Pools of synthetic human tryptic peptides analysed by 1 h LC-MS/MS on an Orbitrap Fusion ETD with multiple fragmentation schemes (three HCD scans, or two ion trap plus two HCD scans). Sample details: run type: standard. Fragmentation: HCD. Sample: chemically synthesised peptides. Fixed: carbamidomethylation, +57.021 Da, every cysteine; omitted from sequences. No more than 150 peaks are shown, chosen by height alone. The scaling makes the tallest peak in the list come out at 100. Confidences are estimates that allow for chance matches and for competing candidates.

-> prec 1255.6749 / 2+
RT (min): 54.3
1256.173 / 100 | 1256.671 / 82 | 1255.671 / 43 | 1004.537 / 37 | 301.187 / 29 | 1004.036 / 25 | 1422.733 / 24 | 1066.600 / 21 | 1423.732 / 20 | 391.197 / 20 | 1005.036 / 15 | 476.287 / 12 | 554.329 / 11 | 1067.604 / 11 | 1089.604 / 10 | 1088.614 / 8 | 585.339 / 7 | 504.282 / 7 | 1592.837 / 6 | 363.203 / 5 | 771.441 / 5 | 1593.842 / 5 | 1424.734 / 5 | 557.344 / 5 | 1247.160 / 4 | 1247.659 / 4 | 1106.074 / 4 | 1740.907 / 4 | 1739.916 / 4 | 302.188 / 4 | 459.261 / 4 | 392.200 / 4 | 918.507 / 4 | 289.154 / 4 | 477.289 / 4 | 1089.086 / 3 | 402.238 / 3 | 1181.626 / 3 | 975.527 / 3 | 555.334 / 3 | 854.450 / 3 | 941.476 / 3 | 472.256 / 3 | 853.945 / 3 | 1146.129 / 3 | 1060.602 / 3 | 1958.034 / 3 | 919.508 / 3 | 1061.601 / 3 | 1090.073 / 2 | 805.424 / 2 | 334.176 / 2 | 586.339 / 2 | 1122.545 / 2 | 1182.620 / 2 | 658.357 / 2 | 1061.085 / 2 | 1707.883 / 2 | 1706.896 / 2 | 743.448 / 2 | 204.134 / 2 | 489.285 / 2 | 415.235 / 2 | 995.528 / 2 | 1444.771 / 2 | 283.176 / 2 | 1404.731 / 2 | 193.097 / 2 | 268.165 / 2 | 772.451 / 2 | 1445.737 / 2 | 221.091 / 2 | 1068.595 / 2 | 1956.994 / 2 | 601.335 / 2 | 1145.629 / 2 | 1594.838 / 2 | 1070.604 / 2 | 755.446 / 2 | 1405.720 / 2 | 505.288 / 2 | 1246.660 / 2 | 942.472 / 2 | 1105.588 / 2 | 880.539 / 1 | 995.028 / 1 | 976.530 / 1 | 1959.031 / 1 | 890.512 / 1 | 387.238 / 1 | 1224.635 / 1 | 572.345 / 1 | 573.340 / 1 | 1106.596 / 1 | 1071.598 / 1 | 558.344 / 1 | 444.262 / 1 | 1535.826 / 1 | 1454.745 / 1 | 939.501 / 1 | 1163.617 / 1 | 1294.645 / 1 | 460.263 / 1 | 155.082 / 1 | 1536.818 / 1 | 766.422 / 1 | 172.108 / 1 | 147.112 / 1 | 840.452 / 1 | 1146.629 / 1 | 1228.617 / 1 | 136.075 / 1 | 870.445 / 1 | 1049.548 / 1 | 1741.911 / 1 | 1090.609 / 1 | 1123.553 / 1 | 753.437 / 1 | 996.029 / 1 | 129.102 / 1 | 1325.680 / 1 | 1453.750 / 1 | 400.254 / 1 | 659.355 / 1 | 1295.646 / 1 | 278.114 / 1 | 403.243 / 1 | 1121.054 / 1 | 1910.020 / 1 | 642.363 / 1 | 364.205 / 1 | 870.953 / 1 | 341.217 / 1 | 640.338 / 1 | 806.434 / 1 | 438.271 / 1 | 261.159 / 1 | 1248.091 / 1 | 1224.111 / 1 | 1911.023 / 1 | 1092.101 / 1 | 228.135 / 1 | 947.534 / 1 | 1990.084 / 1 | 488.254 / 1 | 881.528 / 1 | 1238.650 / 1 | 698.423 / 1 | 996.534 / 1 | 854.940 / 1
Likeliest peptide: GYIGLPGLFGLPGSDGERGLPGVPGK, almost certain
Mods: none; Molecular formula: C115H180N30O33; Monoisotopic mass: 2509.3329 Da; Precursor error: +0.9 ppm; Matched intensity: 85%; Observed mass: 2509.335 Da; Residues whose order the peaks leave open: G1-Y2, G13-S14, G16-E17, R18-L20, P21-G22
Peaks accounted for:
y1-18 129.102
imm. Y 136.075
y1 147.112
PG internal 155.082
a2 193.097
y2 204.134
b2 221.091
LF internal 261.159
GLP internal 268.165
y3-18 283.176
y3 301.187
y3 M+1 302.188
b3 334.176
a4 363.203
a4 M+1 364.205
b4 391.197
b4 M+1 392.200
y4 400.254
PGLF internal 415.235
PGLFG internal 472.256
a5 476.287
a5 M+1 477.289
b5 504.282
b5 M+1 505.288
y6 554.329
y6 M+1 555.334
a6 573.340
PGLFGL internal 585.339
PGLFGL internal M+1 586.339
b6 601.335
b7-18 640.338
b7 658.357
b7 M+1 659.355
a8 743.448
b8-18 753.437
b8 771.441
b8 M+1 772.451
y9 880.539
a9 890.512
b9 918.507
b9 M+1 919.508
a10 947.534
b10 975.527
b10 M+1 976.530
y21-18^2 995.028
y21-17^2 995.528
y21-17^2 M+1 996.029
y21-17^2 M+2 996.534
y21^2 1004.036
y21^2 M+1 1004.537
y21^2 M+2 1005.036
y11 1066.600
y11 M+1 1067.604
b11-18 1070.604
b11-18 M+1 1071.598
b11 1088.614
y23^2 1089.086
b23^2 1105.588
y24^2 1145.629
y24^2 M+1 1146.129
y24^2 M+2 1146.629
y12-18 1163.617
y12 1181.626
y12 M+1 1182.620
precursor-18^2 1246.660
precursor-17^2 1247.160
precursor-17^2 M+1 1247.659
precursor^2 1255.671
precursor^2 M+1 1256.173
precursor^2 M+2 1256.671
y14 1325.680
y15-18 1404.731
y15 1422.733
y15 M+1 1423.732
y15 M+2 1424.734
y16 1535.826
y16 M+1 1536.818
y17 1592.837
y17 M+1 1593.842
y17 M+2 1594.838
y18 1739.916
y18 M+1 1740.907
y18 M+2 1741.911
y20 1910.020
y20 M+1 1911.023